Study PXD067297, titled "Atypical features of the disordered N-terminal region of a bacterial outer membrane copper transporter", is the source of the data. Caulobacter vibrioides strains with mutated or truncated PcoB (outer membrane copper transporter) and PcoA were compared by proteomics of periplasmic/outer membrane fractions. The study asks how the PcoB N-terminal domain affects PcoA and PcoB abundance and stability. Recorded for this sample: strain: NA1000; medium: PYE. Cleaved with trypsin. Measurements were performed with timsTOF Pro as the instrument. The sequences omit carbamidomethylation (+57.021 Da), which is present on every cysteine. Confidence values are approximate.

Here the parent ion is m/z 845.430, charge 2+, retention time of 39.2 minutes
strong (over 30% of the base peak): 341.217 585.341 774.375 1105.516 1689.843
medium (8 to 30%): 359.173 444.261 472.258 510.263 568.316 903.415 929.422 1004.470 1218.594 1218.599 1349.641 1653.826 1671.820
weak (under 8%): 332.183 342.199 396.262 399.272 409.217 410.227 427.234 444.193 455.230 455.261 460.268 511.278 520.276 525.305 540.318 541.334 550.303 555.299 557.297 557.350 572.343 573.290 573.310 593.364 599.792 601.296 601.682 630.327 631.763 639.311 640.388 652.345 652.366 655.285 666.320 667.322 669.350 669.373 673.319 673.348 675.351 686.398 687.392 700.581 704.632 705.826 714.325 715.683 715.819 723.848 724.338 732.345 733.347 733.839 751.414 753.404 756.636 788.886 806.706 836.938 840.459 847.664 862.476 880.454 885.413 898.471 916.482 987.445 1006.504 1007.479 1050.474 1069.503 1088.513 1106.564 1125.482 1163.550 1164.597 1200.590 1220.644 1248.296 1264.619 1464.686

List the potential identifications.
ILNMLTTETYTAYR [0.99]

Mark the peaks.
341.217 b3 | 359.173 int LNM | 409.217 y3 | 444.261 a4 | 455.230 b4-NH3 | 472.258 b4 | 510.263 y4 | 557.350 a5 | 568.316 b5-NH3 | 585.341 b5 | 601.296 y10-NH3++ | 666.320 y11-H2O++ | 669.373 b6-NH3 | 673.319 y5 | 686.398 b6 | 732.345 y12++ | 774.375 y6 | 788.886 y13++ | 885.413 y7-H2O | 898.471 b8-H2O | 903.415 y7 | 916.482 b8 | 987.445 y8-NH3 | 1004.470 y8 | 1105.516 y9 | 1163.550 b10-NH3 | 1200.590 y10-H2O | 1218.599 y10 | 1264.619 b11-NH3 | 1349.641 y11 | 1689.843 parent